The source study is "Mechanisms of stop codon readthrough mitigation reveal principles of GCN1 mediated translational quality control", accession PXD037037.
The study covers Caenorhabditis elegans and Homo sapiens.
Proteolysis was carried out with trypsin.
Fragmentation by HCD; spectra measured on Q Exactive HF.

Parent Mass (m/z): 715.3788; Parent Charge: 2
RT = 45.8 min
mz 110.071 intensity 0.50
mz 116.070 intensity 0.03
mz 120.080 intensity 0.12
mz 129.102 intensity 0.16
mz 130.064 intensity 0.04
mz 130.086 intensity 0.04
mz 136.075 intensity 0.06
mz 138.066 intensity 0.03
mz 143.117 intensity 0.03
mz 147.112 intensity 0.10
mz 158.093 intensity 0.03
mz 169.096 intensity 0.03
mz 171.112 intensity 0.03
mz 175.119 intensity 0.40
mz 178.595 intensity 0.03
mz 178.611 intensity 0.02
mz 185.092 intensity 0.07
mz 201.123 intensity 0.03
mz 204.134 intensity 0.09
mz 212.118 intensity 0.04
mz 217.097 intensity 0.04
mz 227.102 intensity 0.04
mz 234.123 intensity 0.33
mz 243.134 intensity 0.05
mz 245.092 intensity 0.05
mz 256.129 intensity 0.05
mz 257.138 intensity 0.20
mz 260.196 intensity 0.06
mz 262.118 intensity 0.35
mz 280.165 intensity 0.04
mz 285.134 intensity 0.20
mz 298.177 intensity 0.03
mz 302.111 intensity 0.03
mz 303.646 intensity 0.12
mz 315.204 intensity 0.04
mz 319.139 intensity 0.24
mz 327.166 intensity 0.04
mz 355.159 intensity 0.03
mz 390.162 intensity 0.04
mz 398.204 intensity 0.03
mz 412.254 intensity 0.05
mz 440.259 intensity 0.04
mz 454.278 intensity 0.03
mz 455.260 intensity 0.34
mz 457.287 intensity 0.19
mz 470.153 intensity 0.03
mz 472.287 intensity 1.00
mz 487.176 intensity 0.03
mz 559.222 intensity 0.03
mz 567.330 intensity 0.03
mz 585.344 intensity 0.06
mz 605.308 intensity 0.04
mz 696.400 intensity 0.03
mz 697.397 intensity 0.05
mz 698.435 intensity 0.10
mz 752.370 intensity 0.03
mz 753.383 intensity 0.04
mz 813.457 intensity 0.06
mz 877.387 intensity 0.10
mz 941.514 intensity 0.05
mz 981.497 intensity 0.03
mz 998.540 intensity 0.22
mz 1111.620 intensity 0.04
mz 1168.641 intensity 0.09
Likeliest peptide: NFGIGQDIQPK(cam)R
Match confidence: more likely than not, 75%
Lower-ranked matches: none found
Peaks accounted for: {"120.080": "immonium F", "158.093": "y1-NH3", "175.119": "y1", "234.123": "a2", "245.092": "b2-NH3", "262.118": "b2", "302.111": "b3-NH3", "319.139": "b3", "440.259": "y3-NH3", "457.287": "y3", "585.344": "y4", "698.435": "y5", "813.457": "y6", "941.514": "y7", "998.540": "y8", "1111.620": "y9", "1168.641": "y10"}